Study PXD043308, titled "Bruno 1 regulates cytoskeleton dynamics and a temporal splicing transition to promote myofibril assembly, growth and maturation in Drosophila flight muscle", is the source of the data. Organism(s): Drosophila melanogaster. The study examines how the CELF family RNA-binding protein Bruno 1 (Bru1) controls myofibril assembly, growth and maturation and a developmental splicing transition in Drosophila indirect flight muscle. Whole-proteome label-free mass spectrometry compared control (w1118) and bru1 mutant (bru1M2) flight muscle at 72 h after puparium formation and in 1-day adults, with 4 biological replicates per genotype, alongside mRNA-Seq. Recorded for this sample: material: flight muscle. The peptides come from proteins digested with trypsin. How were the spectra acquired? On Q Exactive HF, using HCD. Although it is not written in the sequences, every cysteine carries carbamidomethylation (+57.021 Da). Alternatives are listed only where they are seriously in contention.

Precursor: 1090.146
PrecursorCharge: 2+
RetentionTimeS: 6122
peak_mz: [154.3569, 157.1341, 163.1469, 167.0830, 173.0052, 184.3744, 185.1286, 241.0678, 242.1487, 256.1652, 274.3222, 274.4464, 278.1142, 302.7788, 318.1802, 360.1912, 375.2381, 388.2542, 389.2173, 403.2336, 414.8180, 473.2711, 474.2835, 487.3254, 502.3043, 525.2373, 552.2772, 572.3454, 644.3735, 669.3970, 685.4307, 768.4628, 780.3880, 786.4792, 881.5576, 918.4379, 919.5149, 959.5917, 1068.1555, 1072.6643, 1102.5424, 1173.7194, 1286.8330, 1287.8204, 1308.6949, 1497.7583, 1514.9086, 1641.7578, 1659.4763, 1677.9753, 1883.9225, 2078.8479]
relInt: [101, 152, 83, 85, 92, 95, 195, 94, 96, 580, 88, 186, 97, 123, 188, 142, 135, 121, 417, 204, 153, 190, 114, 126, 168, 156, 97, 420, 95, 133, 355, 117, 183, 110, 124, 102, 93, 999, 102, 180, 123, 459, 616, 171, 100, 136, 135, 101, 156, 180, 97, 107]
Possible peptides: {"AIAFVYDIITLPVYLVLQK": 0.99}
Modifications: none | Theoretical neutral mass: 2178.2704 Da | Explained intensity: 53% | Bonds covered: 11 of 18 | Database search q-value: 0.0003
Annotated peaks:
* 959.5917 = y8
* 256.1652 = b3
* 1173.7194 = y10
* 572.3454 = internal PVYLV
* 685.4307 = internal PVYLVL
* 403.2336 = b4
* 185.1286 = b2
* 318.1802 = internal AFV
* 780.3880 = b7
* 1677.9753 = y14
* 1072.6643 = y9
* 502.3043 = b5
* 525.2373 = internal FVYD
* 157.1341 = a2
* 360.1912 = internal PVY
* 375.2381 = a4
* 1514.9086 = y13
* 487.3254 = y4
* 388.2542 = y3
* 242.1487 = internal LQ